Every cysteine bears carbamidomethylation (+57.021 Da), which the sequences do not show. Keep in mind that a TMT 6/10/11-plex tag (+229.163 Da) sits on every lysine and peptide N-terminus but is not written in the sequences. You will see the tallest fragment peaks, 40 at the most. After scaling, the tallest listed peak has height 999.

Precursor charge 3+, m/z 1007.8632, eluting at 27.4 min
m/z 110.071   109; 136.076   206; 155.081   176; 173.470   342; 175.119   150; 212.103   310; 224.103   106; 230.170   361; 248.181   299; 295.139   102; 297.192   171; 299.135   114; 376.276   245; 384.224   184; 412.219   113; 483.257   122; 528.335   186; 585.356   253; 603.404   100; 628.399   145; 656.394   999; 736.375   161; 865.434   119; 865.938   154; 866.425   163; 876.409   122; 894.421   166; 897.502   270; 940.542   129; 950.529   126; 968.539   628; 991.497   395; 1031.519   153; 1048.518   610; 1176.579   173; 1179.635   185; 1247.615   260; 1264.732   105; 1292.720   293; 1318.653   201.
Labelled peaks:
155.081	PG internal
175.119	y1
212.103	PGG internal
230.170	whole tag
299.135	PGSG internal
384.224	LAAQ internal
412.219	PGSGL internal
483.257	PGSGLA internal
528.335	b4
585.356	b5
628.399	a6
656.394	b6
736.375	y7
865.434	y19 2+
865.938	y19 2+ M+1
897.502	b9
940.542	a10
950.529	b10-H2O
968.539	b10
991.497	y10
1048.518	y11
1176.579	y12
1179.635	b13
1247.615	y13
1292.720	b14
1318.653	y14
Putative IDs:
1. AGAVGAPGSAPGGLPGSGLAAQGPGTGATFGQR, 0.90
Formula: C127[13C]4H210N39[15N]O42
Calculated mass: 3020.5631 Da
Error: +1.5 ppm
Bonds covered: 14 of 32
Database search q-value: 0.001
Protein match: Uncharacterized protein (CTHT_0062650, G0SE67)
Protein's organism: Chaetomium thermophilum
Order taken from the database: A1-V4, P7-S9, P11-G13, P15-L19, P24-T26, G27-Q32

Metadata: Sample from Thermochaetoides thermophila. Peptides were generated by digestion with trypsin. Acquisition: HCD on Q Exactive Plus.